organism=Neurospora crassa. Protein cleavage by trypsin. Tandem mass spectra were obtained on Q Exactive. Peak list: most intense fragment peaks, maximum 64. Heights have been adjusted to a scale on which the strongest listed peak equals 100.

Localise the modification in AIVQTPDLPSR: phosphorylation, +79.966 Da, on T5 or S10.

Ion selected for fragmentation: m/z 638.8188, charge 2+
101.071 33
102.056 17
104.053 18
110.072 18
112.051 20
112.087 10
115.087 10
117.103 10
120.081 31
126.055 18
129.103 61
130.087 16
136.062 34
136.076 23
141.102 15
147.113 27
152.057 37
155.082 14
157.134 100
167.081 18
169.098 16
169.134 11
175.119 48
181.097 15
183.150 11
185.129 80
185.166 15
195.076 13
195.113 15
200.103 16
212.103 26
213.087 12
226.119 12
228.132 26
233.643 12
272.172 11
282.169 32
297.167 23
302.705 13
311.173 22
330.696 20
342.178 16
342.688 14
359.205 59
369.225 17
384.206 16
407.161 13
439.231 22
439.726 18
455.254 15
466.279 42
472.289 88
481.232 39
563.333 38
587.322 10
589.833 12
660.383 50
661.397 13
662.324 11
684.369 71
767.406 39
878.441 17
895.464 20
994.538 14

Take y3+ at 359.205, y4+ at 472.289 and y6+ at 684.369: this evidence fits T5 and not S10. AIVQT[+79.9663]PDLPSR, with T5 as the site.

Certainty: 99%
Interpreted peaks:
| m/z | ion |
|---|---|
| 175.12 | y1+ |
| 359.21 | y3+ |
| 472.29 | y4+ |
| 587.32 | y5+ |
| 684.37 | y6+ |
| 342.69 | y6++ |
| 185.13 | b2+ |
| 342.18 | y3-NH3+ |
| 767.41 | y7-H3PO4+ |
| 384.21 | y7-H3PO4++ |
| 895.46 | y8-H3PO4+ |
| 994.54 | y9-H3PO4+ |
| 157.13 | a2+ |
| 589.83 | p-H3PO4++ |
| 101.07 | imm. Q |
| 112.09 | imm. R-NH3 |